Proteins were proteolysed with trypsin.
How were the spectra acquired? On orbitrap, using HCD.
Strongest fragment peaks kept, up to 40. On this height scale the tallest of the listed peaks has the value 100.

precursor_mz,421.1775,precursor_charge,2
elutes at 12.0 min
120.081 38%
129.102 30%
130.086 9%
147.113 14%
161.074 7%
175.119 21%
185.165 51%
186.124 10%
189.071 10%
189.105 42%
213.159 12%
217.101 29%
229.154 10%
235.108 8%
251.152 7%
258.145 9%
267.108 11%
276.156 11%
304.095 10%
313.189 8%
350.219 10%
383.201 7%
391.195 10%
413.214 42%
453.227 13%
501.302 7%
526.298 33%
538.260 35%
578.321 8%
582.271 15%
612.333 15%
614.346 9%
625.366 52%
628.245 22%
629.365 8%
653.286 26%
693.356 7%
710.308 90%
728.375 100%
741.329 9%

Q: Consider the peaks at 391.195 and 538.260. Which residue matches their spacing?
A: The spacing of 147.065 matches phenylalanine (F), whose residue mass is 147.068.

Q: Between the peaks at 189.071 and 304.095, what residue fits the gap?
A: The difference is 115.024, which corresponds to aspartate (D), residue mass 115.027.

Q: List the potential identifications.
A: MGDFTDR - 99%

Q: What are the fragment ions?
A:
mz,ion
710.308,y6
120.081,imm. F
538.260,y4
653.286,y5
175.119,y1
189.071,b2
391.195,y3
304.095,b3
161.074,a2

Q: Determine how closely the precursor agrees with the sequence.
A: The error is -3.7 ppm relative to the theoretical m/z of 421.1791.

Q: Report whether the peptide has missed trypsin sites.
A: Zero.